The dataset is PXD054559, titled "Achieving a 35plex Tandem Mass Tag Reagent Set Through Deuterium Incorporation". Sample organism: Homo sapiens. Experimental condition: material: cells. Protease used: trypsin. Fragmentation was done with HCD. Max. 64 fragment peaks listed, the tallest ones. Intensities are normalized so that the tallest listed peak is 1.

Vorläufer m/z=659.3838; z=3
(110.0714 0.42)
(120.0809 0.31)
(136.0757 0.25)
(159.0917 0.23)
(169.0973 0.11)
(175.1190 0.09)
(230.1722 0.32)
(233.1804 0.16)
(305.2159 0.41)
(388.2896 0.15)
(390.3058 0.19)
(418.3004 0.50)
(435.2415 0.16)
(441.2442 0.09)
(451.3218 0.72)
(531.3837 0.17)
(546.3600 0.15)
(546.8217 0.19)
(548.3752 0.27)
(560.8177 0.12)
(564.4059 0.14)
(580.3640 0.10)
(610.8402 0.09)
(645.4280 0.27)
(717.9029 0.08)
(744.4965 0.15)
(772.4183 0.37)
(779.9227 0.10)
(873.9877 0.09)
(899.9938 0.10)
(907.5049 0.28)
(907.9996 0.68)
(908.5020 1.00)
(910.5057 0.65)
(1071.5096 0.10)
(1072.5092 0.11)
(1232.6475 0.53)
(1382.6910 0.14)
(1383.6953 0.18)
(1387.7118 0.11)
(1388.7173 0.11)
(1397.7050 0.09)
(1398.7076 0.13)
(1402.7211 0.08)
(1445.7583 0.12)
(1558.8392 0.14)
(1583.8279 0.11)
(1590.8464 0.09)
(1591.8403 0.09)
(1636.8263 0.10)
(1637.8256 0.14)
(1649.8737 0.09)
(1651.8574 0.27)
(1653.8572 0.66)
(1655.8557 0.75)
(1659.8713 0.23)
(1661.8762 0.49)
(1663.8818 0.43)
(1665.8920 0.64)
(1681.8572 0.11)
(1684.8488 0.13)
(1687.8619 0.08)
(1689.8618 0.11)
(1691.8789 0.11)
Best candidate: [+304.2071]-ILNVPQELYEK[+304.2071], carrying a sodium ion in place of a proton (+21.982 Da) at an undetermined site (prob. 0.90)
Protein match: Acetyl-CoA carboxylase 1 (ACACA, Q13085)
Protein positions: 278-288
Observed mass: 1975.130 Da
Peak identities: Y immonium 136.0757, intact tag 305.2159, a1 390.3058, b1 418.3004, y1 451.3218, b2 531.3837, y2 580.3640, b3 645.4280, b4 744.4965, y10²⁺ 779.9227, y7 1232.6475, y9 1445.7583, y10 1558.8392